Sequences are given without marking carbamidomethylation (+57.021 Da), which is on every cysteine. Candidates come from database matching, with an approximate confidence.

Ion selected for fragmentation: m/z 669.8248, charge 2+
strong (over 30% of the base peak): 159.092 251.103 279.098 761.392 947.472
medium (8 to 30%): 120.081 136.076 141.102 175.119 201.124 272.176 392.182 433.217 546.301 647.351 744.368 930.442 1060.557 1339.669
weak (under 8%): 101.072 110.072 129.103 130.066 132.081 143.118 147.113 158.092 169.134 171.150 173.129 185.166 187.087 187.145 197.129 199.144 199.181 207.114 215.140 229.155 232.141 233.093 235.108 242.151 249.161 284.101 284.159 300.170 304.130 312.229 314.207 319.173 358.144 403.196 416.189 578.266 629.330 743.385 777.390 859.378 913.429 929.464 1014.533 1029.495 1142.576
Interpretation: DYLWNTLNSGR (99%)
Mods: none
Elemental formula: C59H87N17O19
Precursor error: -1.0 ppm
Share of listed intensity explained: 77%
Cleavages seen: 9 of 10
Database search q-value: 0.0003
Neutral mass: 1337.635 Da
Peak identities:
251.103	a2
947.472	y8
761.392	y7
279.098	b2
159.092	imm. W
647.351	y6
930.442	y8-NH3
1060.557	y9
546.301	y5
433.217	y4
136.076	imm. Y
744.368	y7-NH3
392.182	b3
175.119	y1
272.176	internal LW-CO
319.173	y3
300.170	internal LW
743.385	y7-H2O
578.266	b4
187.145	internal TL-CO
416.189	y4-NH3
929.464	y8-H2O
215.140	internal TL
197.129	internal TL-H2O
158.092	y1-NH3
232.141	y2

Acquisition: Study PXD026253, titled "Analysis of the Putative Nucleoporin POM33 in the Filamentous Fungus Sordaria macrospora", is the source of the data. The sample was sourced from Sordaria macrospora. Mycelium grown 3 d in liquid BMM; anti-TagRFP-T immunoprecipitation on Protein G Dynabeads; SDS-PAGE, lanes cut into 4 pieces, tryptic in-gel digestion, C18 StageTips; nanoLC C18 94 min gradient, Q Exactive HF, top10 HCD DDA; MaxQuant LFQ. Recorded for this sample: material: mycelium; medium: biomalt maize medium (BMM), liquid; time: 3 days growth; extract: anti-TagRFP-T pulldown, in-gel tryptic digest. The protein sample was treated with trypsin for digestion. The instrument in this experiment was Q Exactive HF. Note that fragments of known charge are reported as if singly charged.